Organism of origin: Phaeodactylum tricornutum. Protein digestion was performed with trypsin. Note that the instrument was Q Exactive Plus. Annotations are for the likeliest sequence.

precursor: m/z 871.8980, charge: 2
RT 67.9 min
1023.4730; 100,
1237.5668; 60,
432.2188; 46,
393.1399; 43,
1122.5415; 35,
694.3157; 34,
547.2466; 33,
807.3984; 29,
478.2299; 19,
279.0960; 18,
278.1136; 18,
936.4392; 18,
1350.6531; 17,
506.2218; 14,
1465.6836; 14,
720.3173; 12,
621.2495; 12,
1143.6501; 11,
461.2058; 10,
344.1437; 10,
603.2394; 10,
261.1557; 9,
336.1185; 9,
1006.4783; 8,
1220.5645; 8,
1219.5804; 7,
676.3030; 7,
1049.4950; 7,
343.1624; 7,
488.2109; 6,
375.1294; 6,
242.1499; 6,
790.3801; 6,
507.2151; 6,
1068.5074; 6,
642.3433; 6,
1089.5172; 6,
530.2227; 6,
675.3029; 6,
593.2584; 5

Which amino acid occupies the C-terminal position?
Lysine, K.

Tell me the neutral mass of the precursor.
A neutral mass of 1741.781 Da follows from (m/z − 1.00728) × 2.

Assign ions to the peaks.
261.1557 y2 | 432.2188 y4 | 547.2466 y5 | 694.3157 y6 | 807.3984 y7 | 936.4392 y8 | 1023.4730 y9 | 1122.5415 y10 | 1237.5668 y11 | 1350.6531 y12 | 1465.6836 y13 | 278.1136 b3 | 393.1399 b4 | 506.2218 b5 | 621.2495 b6 | 720.3173 b7 | 530.2227 y5-17 | 676.3030 y6-18 | 375.1294 b4-18 | 488.2109 b5-18 | 603.2394 b6-18 | 478.2299 a5 | 593.2584 a6 | 279.0960 int(YD) | 336.1185 int(GYD) | 344.1437 int(DLD)

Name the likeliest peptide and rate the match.
#1 GGYDLDVSELFDGNNK	high